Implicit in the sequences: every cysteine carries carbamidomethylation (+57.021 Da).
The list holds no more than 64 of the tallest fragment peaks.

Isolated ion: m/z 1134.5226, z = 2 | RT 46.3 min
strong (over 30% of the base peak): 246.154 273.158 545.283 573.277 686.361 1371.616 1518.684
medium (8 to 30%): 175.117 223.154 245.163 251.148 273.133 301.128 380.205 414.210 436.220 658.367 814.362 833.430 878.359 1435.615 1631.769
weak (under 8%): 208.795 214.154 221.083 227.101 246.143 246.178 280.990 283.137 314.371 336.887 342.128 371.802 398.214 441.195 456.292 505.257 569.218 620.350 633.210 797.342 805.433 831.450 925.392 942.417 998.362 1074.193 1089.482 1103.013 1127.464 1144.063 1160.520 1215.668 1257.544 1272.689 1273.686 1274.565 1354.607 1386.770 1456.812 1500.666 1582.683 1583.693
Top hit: [Delta:H(2)C(2)]-VFYHLFPNAFQPGSEM[Oxidation]DAR
Conf.: favoured
Competing matches: [Delta:H(2)C(2)]-VFYHLFPNAFQP[Oxidation]GSEMDAR (outside chance)
Source protein: Peptidase family M1, membrane alanine aminopeptidase (Fjoh_1191, A5FKP8)
Protein positions: 77-95
Species: Flavobacterium johnsoniae
Observed mass: 2267.031 Da
Fragment annotation (top candidate): 175.12 -> y1 +R, 246.15 -> y2 +A, 878.36 -> y8, 1435.62 -> y13, 1582.68 -> y14 +F, 273.16 -> b2 +[Delta:H(2)C(2)]-VF, 436.22 -> b3 +Y, 573.28 -> b4 +H, 686.36 -> b5 +L, 833.43 -> b6 +F, 814.36 -> y8-CH4SO, 942.42 -> y9-CH4SO, 1089.48 -> y10-CH4SO, 1160.52 -> y11-CH4SO, 1274.57 -> y12-CH4SO, 1371.62 -> y13-CH4SO, 1518.68 -> y14-CH4SO, 1631.77 -> y15-CH4SO, 245.16 -> a2, 545.28 -> a4, 658.37 -> a5, 805.43 -> a6, 223.15 -> int(HL-CO), 251.15 -> int(HL), 273.13 -> int(YH-CO), 283.14 -> int(PNA), 301.13 -> int(YH), 398.21 -> int(HLF), 414.21 -> int(YHL), 633.21 -> int(PGSEM[Oxidation]D), 1583.69 -> y14 isotope

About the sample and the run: The material is from Flavobacterium johnsoniae UW101. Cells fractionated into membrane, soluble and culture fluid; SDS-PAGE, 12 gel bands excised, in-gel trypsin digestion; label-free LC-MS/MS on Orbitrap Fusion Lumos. Recorded for this sample: strain: UW101; material: soluble fraction; extract: SDS-PAGE gel bands, trypsin digest. The enzyme used for digestion was trypsin. Spectra were acquired on Orbitrap Fusion Lumos.